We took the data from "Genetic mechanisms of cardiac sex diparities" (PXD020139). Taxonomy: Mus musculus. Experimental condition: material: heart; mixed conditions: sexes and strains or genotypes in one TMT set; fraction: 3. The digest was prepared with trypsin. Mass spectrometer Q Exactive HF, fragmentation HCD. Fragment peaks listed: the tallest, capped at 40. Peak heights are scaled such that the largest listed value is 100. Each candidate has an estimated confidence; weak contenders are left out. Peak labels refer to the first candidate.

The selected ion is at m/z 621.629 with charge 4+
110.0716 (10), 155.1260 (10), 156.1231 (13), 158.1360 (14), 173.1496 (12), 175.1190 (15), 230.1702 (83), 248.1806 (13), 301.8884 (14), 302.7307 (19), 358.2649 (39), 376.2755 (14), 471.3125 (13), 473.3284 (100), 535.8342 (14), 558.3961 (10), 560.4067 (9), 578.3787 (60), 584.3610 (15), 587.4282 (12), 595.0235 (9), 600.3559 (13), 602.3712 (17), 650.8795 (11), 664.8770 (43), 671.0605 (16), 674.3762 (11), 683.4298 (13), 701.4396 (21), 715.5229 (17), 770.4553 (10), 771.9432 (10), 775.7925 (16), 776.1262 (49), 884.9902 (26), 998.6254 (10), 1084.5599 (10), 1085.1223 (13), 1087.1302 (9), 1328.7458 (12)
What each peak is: 376.28: y1 +K[+229.1629], 473.33: y2 +P, 602.37: y3 +E, 701.44: y4 +V, 578.38: y6(2+) +PK[+229.1629], 771.94: y9(2+) +EEE, 884.99: y11(2+) +PE, 715.52: b2 +K[+229.1629]K[+229.1629], 358.26: b2(2+), 471.31: b4(2+) +PE, 535.83: b5(2+) +E, 600.36: b6(2+) +E, 1328.75: b7 +E, 664.88: b7(2+), 595.02: b9(3+) +PK[+229.1629], 671.06: b11(3+) +VE, 584.36: y3-H2O, 683.43: y4-H2O, 230.17: intact tag
Ranked matches:
- K[+229.1629]K[+229.1629]PEEEEPK[+229.1629]VEPK[+229.1629]	0.70
- [+229.1629]-KK[+229.1629]PEEEEPK[+229.1629]VEPK[+229.1629]	0.30
These differ only in where the modification sits.
From protein: Titin (Ttn, A2ASS6)
Neutral mass: 2482.487 Da